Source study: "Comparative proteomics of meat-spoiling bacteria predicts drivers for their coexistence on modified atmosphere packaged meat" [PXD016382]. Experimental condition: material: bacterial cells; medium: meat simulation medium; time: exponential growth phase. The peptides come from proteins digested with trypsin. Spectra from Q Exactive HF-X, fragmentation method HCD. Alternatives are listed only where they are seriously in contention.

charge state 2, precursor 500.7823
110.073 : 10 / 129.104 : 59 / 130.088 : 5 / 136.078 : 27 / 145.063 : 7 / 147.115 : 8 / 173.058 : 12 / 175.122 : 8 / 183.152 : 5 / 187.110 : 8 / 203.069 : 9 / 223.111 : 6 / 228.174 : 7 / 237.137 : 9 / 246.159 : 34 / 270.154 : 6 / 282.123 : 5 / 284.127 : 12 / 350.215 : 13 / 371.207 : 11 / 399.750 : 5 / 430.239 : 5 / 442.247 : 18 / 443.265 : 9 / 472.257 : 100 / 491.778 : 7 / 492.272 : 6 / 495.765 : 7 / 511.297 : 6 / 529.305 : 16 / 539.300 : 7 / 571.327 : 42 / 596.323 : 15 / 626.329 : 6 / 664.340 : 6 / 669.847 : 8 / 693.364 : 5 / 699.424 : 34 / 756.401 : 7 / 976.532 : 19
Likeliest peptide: DSVKVPEAR
Est. probability: 99%
Close rivals: none found
Formula: C42H73N13O15 | Cleavages seen: 7 of 8 | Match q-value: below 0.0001 | Stretches of unproven order: P6-E7
What each peak is: {"y1": 175.122, "int(SV)": 187.110, "b2": 203.069, "int(VK)": 228.174, "y2": 246.159, "b3-H2O": 284.127, "y6++": 350.215, "y7++": 399.750, "b4": 430.239, "y8++": 443.265, "y4": 472.257, "parent-H2O++": 491.778, "parent-NH3++": 492.272, "b5-H2O": 511.297, "b5": 529.305, "y5": 571.327, "y6": 699.424}